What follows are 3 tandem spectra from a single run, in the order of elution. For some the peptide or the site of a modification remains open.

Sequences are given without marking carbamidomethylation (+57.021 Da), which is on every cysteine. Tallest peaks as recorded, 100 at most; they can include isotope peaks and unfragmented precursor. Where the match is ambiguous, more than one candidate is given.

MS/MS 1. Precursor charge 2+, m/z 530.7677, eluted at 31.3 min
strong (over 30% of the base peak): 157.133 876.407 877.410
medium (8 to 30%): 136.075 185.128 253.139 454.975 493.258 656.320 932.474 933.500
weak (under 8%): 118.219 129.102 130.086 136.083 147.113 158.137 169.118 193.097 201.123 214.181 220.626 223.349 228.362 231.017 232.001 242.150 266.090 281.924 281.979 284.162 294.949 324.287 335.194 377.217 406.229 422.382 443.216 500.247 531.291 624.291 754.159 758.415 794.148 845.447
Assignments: 157.13 a2 | 876.41 y8 | 877.41 y8 isotope | 136.08 immonium Y | 656.32 y6 | 185.13 b2 | 493.26 y5 | 242.15 b3 | 406.23 y4 | 335.19 y3 | 129.10 y1-H2O | 158.14 a2 isotope | 130.09 y1-NH3 | 147.11 y1
Best match: AIGYYSATSK (firm, 99%)
Error: -2.7 ppm
Explained intensity: 64%
Protein: Constitutive coactivator of PPAR-gamma-like protein 1 (FAM120A, Q9NZB2)
Location: 324-333
Residues the ladder does not order: A1-I2, T8-S9

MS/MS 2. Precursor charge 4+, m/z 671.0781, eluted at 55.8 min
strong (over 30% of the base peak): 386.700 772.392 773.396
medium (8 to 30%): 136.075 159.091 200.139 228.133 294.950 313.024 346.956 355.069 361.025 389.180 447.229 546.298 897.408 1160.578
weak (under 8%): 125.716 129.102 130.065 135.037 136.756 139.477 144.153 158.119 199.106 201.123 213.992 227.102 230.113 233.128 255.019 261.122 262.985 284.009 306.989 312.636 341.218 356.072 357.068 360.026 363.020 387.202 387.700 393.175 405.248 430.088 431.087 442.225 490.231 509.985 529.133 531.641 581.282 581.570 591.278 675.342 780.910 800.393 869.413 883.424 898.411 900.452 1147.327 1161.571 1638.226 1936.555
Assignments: 772.39 y7 | 773.40 y7 isotope | 386.70 y7 2+ | 546.30 y5 | 447.23 y4 | 200.14 a2 | 389.18 int(PYQ) | 228.13 b2 | 136.08 immonium Y | 1160.58 y10 | 159.09 immonium W | 897.41 b8-NH3 | 900.45 y8 | 675.34 y6 | 230.11 int(TQ) | 393.18 int(TQY) | 387.20 y7 2+ isotope | 233.13 int(PY-CO) | 490.23 int(QYTP) | 898.41 b8-NH3 isotope | 341.22 b3 | 227.10 int(PE) | 883.42 y8-NH3 | 261.12 int(PY) | 199.11 int(TP) | 387.70 y7 2+ 2nd isotope
Best match: NLLENSGWITQYTPYQPEVSQGR via the M+1 peak (good, 90%)
Explained intensity: 64%
Protein: Glycine dehydrogenase (decarboxylating), mitochondrial (GLDC, P23378)
Location: 150-172
Residues the ladder does not order: N1-L2, E4-T13, P14-Y15, S20-R23

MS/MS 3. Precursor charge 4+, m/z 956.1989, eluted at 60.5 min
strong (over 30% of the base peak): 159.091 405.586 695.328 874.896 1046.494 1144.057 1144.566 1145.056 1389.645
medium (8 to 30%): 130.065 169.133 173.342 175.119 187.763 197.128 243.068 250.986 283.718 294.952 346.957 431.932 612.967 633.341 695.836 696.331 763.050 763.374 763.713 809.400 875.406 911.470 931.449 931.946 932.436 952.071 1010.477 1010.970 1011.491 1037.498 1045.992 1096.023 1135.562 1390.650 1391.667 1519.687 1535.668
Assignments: 1144.57 y21 2+ isotope | 1046.49 y19 2+ isotope | 1144.06 y21 2+ | 159.09 immonium W | 1389.65 y12 | 695.33 y12 2+ | 874.90 y15 2+ | 932.44 b8 | 695.84 y12 2+ isotope | 1010.48 y18 2+ | 763.05 y21 3+ | 1045.99 y19 2+ | 1037.50 y19-NH3 2+ | 1390.65 y12 isotope | 931.45 y16 2+ | 931.95 y16 2+ isotope | 1010.97 y18 2+ isotope | 1135.56 y21-NH3 2+ | 875.41 y15 2+ isotope | 169.13 int(PV-CO) | 696.33 y12 2+ 2nd isotope | 197.13 int(PV) | 175.12 y1
Best match: LQDYGFHAPTMSWPVAGTLMVEPTESEDKAELDR via the M+1 peak (tentative, 60%); something unlisted (tentative, 40%)

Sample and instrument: The analysed material came from Homo sapiens. Digestion enzyme: trypsin. Precursors were fragmented using HCD.